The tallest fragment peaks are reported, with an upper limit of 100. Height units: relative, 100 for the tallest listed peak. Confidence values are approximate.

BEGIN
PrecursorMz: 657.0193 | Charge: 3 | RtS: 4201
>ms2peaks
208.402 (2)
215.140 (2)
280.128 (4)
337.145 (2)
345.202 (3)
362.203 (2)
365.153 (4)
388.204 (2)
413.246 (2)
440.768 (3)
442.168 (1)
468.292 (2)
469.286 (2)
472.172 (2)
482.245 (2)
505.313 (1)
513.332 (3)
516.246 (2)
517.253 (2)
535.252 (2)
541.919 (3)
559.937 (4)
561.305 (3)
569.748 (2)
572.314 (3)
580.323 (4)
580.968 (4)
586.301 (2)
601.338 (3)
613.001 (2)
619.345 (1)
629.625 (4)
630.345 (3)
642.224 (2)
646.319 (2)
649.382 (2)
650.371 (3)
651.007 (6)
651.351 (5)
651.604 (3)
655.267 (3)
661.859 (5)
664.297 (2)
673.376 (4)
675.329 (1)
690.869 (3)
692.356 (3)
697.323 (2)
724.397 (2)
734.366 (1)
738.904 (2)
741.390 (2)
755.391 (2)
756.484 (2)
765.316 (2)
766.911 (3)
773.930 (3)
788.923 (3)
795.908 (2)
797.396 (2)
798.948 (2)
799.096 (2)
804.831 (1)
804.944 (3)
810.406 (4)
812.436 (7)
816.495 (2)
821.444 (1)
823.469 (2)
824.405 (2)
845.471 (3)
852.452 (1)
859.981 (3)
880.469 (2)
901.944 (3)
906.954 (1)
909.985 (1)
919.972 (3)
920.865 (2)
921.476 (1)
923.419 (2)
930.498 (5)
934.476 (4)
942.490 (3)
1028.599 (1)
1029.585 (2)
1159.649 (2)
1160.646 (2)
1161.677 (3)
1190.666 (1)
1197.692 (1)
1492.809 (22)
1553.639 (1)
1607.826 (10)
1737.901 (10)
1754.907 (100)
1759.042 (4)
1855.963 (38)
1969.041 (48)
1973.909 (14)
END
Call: ITFDGLYPNKKPTITFN
Conf.: confident, 98%
Chemical formula: C93H141N21O26
Mass error: +0.2 ppm
Share of listed intensity explained: 60%
Source protein: DUF306 domain-containing protein (Fjoh_4760, A5FAL0)
Residues: 46-62
Protein's organism: Flavobacterium johnsoniae
Measured neutral mass: 1968.036 Da
Residues the ladder does not order: G5-L6, P8-K11, P12-T15, F16-N17
Peak labels: b_2 at 215.140; y_2 at 280.128; b_3 at 362.203; internal PNKK at 468.292; b_5-H2O at 516.246; y_10^2 at 580.323; b_11-H2O^2 at 630.345; p-H2O^3 at 651.007; p-NH3^3 at 651.351; y_11^2 at 661.859; y_6-NH3 at 675.329; y_6 at 692.356; y_14-NH3^2 at 795.908; b_7 at 810.406; b_15^2 at 845.471; b_16-H2O^2 at 909.985; y_16-NH3^2 at 919.972; y_10 at 1159.649; y_10+i at 1160.646; y_13 at 1492.809; y_14 at 1607.826; y_15-NH3 at 1737.901; y_15 at 1754.907; y_16 at 1855.963; p at 1969.041

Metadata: The origin of the sample is Flavobacterium johnsoniae. The sample: medium: CYE medium. The digestion used trypsin. The instrument in this experiment was timsTOF Pro.